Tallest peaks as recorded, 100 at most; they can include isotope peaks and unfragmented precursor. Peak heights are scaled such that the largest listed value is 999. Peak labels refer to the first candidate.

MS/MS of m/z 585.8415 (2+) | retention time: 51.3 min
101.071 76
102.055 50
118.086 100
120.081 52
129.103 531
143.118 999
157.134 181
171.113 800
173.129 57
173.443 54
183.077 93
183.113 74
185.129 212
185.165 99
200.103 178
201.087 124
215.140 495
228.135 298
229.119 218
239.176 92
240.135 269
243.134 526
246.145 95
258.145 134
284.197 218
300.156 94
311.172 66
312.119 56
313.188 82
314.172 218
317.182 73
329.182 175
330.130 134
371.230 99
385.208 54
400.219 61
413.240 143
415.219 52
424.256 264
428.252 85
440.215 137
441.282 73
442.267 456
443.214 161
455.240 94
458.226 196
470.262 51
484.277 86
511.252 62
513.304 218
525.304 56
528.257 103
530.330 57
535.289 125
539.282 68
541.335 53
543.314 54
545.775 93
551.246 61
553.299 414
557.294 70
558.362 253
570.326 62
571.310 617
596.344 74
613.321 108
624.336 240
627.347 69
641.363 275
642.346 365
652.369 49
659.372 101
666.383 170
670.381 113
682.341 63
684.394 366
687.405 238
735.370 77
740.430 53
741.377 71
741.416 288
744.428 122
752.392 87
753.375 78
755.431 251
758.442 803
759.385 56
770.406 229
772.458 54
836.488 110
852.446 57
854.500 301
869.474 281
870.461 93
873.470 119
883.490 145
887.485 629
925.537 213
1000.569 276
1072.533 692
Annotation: 101.071 = Imm-Q, 102.055 = Imm-E, 118.086 = y1, 143.118 = a2, 171.113 = b2, 228.135 = y2-H2O, 229.119 = y2-NH3, 246.145 = y2, 284.197 = b3, 300.156 = y3-NH3, 311.172 = int(AEK-H2O), 312.119 = int(EAE-H2O), 313.188 = int(IAQ), 314.172 = int(IEA), 317.182 = y3, 329.182 = int(AEK), 330.130 = int(EAE), 371.230 = int(EKI), 413.240 = b4, 441.282 = int(KIAQ), 442.267 = int(AEKI), 443.214 = int(IEAE), 458.226 = int(EAEK), 484.277 = b5, 541.335 = y5-NH3, 558.362 = y5, 613.321 = b6, 670.381 = y6-NH3, 687.405 = y6, 740.430 = y7-H2O, 741.416 = b7, 758.442 = y7, 836.488 = b8-H2O, 854.500 = b8, 869.474 = y8-H2O, 870.461 = y8-NH3, 887.485 = y8, 925.537 = b9, 1000.569 = y9
Proposed peptide: AVIEAEKIAQV (almost certain)
Formula: C52H91N13O17 | Monoisotopic mass: 1169.6656 Da | Matched intensity: 47% | Bond coverage: 9 of 10 | Organism: Homo sapiens

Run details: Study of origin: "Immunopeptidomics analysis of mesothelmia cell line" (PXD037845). This one is from Homo sapiens. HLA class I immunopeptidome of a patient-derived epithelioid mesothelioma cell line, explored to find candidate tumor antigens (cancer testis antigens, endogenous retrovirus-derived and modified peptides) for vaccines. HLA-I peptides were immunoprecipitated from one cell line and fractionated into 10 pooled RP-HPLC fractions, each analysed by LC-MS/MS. Take into account that no protease digestion was applied to these peptides. Instrument: Orbitrap Fusion.